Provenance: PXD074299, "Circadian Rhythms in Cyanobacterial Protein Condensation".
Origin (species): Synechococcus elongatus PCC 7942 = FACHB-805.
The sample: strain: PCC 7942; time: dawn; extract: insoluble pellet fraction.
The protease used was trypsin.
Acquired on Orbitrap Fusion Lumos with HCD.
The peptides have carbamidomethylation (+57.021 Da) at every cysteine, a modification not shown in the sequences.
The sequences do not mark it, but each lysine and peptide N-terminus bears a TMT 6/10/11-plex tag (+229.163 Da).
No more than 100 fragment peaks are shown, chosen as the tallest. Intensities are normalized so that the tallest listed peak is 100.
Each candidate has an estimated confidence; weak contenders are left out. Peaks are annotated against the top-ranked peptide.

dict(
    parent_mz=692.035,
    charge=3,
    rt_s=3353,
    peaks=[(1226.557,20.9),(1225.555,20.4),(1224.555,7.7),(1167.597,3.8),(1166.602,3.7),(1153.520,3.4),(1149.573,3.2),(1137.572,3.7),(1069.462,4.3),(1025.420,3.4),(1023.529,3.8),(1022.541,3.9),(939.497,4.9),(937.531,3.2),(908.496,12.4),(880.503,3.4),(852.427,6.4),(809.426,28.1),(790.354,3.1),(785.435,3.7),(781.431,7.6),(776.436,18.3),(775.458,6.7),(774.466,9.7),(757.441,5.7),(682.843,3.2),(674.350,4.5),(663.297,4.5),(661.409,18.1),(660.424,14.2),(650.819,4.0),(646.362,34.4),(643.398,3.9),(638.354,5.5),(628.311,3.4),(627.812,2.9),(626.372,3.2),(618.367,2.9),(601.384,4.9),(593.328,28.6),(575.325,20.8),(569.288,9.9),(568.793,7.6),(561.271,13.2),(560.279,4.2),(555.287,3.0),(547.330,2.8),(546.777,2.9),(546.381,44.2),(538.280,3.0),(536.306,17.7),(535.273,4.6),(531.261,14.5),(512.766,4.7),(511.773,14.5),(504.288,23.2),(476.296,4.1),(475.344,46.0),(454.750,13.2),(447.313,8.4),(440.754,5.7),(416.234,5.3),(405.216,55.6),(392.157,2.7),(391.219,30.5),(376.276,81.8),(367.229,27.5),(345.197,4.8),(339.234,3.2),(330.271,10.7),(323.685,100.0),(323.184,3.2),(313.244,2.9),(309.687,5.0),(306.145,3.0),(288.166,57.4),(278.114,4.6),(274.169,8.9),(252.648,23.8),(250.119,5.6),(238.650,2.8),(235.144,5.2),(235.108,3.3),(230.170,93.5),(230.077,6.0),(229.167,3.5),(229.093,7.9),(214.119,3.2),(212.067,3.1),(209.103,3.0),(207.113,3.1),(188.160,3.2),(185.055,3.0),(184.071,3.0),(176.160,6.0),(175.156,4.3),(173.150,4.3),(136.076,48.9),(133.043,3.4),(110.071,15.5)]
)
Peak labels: 110.071: imm. H, 136.076: imm. Y, 207.113: AY-28 internal, 209.103: HA internal, 214.119: VN internal, 229.093: NN internal, 230.077: NN[Deamidated] internal, 230.170: whole tag, 235.108: AY internal, 250.119: YN-28 internal, 252.648: b2(2+), 278.114: YN internal, 288.166: b3(2+), 306.145: AAY internal, 323.685: b4(2+), 339.234: a1, 367.229: b1, 376.276: y1, 392.157: YNN internal, 405.216: b5(2+), 454.750: b6(2+), 475.344: y2, 476.296: a2, 504.288: b2, 511.773: b7(2+), 546.381: y3, 547.330: a3, 560.279: b8-18(2+), 569.288: b8(2+), 575.325: b3, 618.367: a4, 643.398: y4-17, 646.362: b4, 650.819: b9(2+), 660.424: y4, 757.441: y5-17, 774.466: y5, 775.458: y5 iso1, 781.431: a5, 809.426: b5, 880.503: a6, 908.496: b6, 937.531: y6, 1022.541: b7, 1023.529: b7 iso1, 1137.572: b8, 1149.573: y8-17, 1166.602: y8, 1167.597: y8 iso1
Candidates:
#1 HHAAYVNN[Deamidated]YNNAVK, 0.90
#2 HHAAYVN[Deamidated]NYNNAVK, 0.05
The peaks do not settle the modification site.
Modified residues: deamidation on N8 | Calculated monoisotopic mass: 2073.0798 Da | Source protein: Superoxide dismutase [Fe] (sodB, P18655) | Protein's organism: Synechococcus elongatus | Observed mass: 2073.083 Da | Order taken from the database: none